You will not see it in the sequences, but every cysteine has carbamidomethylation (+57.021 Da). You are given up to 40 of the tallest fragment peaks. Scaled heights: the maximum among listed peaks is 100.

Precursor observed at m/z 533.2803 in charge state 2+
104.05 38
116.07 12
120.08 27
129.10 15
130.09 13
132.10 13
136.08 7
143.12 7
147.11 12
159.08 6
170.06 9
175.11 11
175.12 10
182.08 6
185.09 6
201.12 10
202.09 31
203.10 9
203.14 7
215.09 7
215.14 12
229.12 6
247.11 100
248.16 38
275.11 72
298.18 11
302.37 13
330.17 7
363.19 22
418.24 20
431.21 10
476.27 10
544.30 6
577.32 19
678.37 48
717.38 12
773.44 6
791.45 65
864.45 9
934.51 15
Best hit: ME[Methyl]ITTIDTK
Probability correct: 90%
Mods: methylation on E2; Formula: C45H80N10O17S; Precursor error: +3.5 ppm; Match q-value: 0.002; Protein: Large ribosomal subunit protein uL4 (rplD, Q5ZYP2); Residues: 2-10; Precursor neutral mass: 1064.546 Da; Order taken from the database: none
Explained peaks: M immonium (104.05) | y1-H2O (129.10) | y1-NH3 (130.09) | y1 (147.11) | int TT-CO (175.11) | int TT-H2O (185.09) | int ID-CO (201.12) | int TT (203.10) | int IT (215.14) | int ID (229.12) | a2 (247.11) | y2 (248.16) | b2 (275.11) | int TID (330.17) | y3 (363.19) | int TTID (431.21) | y4 (476.27) | y5 (577.32) | y6 (678.37) | y7-H2O (773.44) | y7 (791.45) | y8 (934.51)

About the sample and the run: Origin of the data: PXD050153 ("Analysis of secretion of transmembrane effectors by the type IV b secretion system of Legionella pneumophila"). The sample analysed here came from Legionella pneumophila. Digestion protease: trypsin. Precursors were fragmented using HCD; instrument: Q Exactive.